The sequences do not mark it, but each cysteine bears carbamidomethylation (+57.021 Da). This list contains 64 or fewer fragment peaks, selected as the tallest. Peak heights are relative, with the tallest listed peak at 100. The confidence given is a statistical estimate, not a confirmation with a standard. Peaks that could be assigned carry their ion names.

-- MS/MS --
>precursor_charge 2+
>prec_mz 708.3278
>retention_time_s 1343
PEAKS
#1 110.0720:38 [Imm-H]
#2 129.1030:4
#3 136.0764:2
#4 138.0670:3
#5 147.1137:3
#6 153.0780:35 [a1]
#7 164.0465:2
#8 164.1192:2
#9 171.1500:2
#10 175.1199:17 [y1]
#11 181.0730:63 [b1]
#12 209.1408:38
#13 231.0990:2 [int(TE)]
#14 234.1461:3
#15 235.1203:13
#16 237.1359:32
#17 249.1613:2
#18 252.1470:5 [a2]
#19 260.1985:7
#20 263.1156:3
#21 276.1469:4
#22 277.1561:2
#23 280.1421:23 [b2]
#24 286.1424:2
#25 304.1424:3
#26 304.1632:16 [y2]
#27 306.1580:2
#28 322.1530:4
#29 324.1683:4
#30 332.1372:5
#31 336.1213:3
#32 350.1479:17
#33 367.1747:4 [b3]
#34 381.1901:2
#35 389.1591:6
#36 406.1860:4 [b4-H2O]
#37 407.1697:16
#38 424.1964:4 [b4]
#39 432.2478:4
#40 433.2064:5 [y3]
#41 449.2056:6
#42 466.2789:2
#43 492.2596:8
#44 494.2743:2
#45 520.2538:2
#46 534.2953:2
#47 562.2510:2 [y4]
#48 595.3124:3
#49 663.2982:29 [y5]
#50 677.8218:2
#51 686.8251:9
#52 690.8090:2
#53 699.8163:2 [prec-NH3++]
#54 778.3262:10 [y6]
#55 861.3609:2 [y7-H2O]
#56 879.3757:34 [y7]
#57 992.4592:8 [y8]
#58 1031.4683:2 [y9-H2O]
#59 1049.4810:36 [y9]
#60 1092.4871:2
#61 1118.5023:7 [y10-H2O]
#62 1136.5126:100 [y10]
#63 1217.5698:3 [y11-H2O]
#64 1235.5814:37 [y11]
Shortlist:
  (carb)-HVSGITDTEEER [confident]
Calculated monoisotopic mass: 1414.6325 Da
Mass error: +6.1 ppm
Matched intensity: 68%
Source protein: Myomesin-1 (MYOM1, P52179)
Observed mass: 1414.641 Da
Residues whose order the peaks leave open: none

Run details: The sample is from Homo sapiens. Sample details: clinical group: histologically normal; time: adult; material: heart; extract: basic reversed-phase peptide fractionation; method: basic reversed-phase fractionation, LTQ Orbitrap Velos; fraction: 17. Protease used: trypsin. Fragmentation was carried out by HCD.